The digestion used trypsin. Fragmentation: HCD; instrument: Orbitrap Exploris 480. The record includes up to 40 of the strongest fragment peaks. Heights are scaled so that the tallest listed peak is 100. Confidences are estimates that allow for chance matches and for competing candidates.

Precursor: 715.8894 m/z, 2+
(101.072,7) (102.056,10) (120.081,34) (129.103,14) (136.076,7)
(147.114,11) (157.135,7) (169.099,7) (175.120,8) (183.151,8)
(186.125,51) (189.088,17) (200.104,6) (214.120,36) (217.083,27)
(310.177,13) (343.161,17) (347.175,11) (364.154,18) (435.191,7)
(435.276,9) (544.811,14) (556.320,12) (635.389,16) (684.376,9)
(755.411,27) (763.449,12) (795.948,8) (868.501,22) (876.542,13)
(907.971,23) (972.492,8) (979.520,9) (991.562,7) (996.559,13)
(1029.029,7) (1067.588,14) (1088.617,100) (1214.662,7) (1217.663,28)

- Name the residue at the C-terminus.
  That is arginine (R).

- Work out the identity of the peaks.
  [(101.07, "Imm-Q"), (102.06, "Imm-E"), (120.08, "Imm-F"), (175.12, "y1"), (186.13, "a2"), (214.12, "b2"), (343.16, "b3"), (435.28, "y3"), (544.81, "y9++"), (635.39, "y5"), (763.45, "y6"), (876.54, "y7"), (991.56, "y8"), (1088.62, "y9"), (1217.66, "y10")]

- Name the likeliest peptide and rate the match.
  NVEPDLQSIFLR - 0.99
Probable second peptide in the scan: SEFAQLAQFVYK (2+, m/z 715.87): y1 147.11, b2 217.08, y2 310.18, b3 364.15, b4 435.19, y4 556.32, y5 684.38, y6 755.41, y7 868.50, y8 996.56, y9 1067.59, y10 1214.66